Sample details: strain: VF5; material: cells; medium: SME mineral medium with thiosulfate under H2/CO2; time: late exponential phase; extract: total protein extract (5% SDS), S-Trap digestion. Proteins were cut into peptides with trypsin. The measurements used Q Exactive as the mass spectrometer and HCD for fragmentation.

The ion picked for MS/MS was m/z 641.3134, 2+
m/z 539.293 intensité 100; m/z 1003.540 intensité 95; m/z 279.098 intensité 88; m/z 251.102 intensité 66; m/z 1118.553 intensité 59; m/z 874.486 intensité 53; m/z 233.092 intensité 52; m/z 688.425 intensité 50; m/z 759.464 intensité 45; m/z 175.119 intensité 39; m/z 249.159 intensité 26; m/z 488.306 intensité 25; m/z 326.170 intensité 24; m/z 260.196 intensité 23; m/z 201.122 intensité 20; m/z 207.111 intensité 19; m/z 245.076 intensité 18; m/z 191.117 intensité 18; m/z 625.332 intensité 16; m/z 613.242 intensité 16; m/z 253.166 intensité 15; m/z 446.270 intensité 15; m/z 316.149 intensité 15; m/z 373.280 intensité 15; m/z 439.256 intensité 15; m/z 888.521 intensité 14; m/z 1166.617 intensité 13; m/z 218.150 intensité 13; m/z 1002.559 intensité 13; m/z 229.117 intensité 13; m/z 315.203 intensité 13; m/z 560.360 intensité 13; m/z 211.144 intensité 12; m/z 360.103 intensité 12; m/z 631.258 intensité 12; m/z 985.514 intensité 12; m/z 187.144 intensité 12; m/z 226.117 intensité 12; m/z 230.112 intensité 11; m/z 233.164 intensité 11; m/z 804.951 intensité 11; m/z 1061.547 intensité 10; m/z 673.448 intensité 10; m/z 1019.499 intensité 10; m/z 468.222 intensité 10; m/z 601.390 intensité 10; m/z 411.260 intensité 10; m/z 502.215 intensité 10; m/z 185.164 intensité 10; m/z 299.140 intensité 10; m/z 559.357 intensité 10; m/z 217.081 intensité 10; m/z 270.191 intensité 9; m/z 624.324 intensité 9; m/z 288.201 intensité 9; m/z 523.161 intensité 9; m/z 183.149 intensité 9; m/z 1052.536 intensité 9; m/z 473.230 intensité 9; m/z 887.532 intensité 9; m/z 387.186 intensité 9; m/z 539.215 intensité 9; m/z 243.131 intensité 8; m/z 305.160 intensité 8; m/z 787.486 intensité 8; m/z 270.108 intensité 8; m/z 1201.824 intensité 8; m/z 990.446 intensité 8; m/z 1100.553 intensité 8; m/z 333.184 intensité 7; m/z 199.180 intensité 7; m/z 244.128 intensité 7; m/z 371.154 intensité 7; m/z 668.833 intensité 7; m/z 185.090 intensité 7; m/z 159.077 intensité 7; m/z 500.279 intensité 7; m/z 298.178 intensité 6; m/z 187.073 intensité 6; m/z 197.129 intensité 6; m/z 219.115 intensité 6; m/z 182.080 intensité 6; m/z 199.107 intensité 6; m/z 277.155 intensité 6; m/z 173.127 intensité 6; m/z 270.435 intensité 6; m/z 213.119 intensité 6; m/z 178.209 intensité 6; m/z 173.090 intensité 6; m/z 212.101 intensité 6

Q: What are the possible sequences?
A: YDEDASLDILK (prob. 99%)

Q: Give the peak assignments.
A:
* 260.196 = y(2)+ +LK
* 373.280 = y(3)+ +I
* 488.306 = y(4)+ +D
* 601.390 = y(5)+ +L
* 688.425 = y(6)+ +S
* 759.464 = y(7)+ +A
* 874.486 = y(8)+ +D
* 1118.553 = y(10)+ +DE
* 279.098 = b(2)+ +YD
* 523.161 = b(4)+ +ED
* 985.514 = y(9)-H2O+
* 1100.553 = y(10)-H2O+
* 251.102 = a(2)+
* 316.149 = internal-SLD
* 360.103 = internal-DED
* 387.186 = internal-DASL